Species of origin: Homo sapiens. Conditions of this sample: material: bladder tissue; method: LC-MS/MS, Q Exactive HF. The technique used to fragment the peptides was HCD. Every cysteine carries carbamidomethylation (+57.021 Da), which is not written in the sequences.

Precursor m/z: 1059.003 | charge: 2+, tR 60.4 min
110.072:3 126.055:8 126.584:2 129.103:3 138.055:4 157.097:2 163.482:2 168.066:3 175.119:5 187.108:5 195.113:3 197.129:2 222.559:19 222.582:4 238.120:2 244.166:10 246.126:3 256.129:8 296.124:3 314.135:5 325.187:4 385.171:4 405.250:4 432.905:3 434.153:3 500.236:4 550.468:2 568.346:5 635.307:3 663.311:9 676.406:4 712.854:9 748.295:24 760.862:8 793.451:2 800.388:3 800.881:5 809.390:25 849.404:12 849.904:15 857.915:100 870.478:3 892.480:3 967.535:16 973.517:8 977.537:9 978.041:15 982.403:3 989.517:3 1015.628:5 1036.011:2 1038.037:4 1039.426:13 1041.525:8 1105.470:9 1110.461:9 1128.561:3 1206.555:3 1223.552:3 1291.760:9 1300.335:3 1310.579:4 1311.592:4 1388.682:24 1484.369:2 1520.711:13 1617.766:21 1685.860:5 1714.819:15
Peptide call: VSSEPPPLSLAGPHPGMGDASN [90%]
Modified residues: none; Molecular formula: C90H141N25O32S; Explained intensity: 56%; Cleavages seen: 10 of 21; Neutral mass: 2115.991 Da
Matched peaks: 748.30 y8 | 982.40 y10 | 1039.43 y11 | 1110.46 y12 | 1223.55 y13 | 1310.58 y14 | 1520.71 y16 | 760.86 y16^2 | 1617.77 y17 | 809.39 y17^2 | 1714.82 y18 | 857.92 y18^2 | 187.11 b2 | 500.24 b5 | 800.39 y17-18^2 | 800.88 y17-17^2 | 849.40 y18-17^2 | 256.13 b3-18 | 385.17 b4-18 | 195.11 int(PP) | 296.12 int(SEP-18) | 314.14 int(SEP) | 405.25 int(PPPL) | 110.07 immonium H | 849.90 y18-17^2 13C | 1311.59 y14 13C